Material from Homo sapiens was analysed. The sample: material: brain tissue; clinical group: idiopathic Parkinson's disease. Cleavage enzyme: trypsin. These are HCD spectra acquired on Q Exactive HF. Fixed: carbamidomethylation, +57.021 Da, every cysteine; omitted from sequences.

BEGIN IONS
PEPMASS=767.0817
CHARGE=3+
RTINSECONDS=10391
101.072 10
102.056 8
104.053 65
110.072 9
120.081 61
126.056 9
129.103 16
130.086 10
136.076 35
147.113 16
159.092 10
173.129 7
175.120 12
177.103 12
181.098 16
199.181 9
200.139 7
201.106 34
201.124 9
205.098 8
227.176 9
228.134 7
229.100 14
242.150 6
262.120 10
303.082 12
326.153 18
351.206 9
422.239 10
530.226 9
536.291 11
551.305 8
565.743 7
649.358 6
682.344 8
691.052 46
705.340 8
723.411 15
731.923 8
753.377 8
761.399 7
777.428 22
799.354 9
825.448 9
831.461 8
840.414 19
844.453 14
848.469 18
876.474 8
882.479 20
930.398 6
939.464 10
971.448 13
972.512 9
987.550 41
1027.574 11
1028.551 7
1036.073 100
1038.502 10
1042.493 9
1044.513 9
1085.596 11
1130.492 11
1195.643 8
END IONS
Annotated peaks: 1036.073: y20++, 104.053: imm. M, 120.081: imm. F, 691.052: y20+++, 987.550: y19++, 201.106: a2, 777.428: y8, 882.479: b17++, 848.469: y9, 326.153: b3, 147.113: y1, 129.103: y1-H2O, 229.100: b2, 177.103: internal-GF-CO, 1027.574: y20-NH3++, 536.291: b5, 422.239: y4, 130.086: y1-NH3, 825.448: y16-NH3++, 201.124: internal-SL, 351.206: y3, 205.098: internal-GF, 1195.643: y12, 173.129: internal-SL-CO, 228.134: internal-LN, 761.399: p-NH3+++, 200.139: internal-LN-CO, 242.150: internal-LAG, 649.358: y6
Candidate peptides: {"MPPPLPTRVDFSLAGALNAGFK": "99%"}
PTMs: none
Calculated mass: 2298.2195 Da
From protein: Glial fibrillary acidic protein (GFAP, P14136)
Protein positions: 42-63
Organism: Homo sapiens
Neutral mass: 2298.223 Da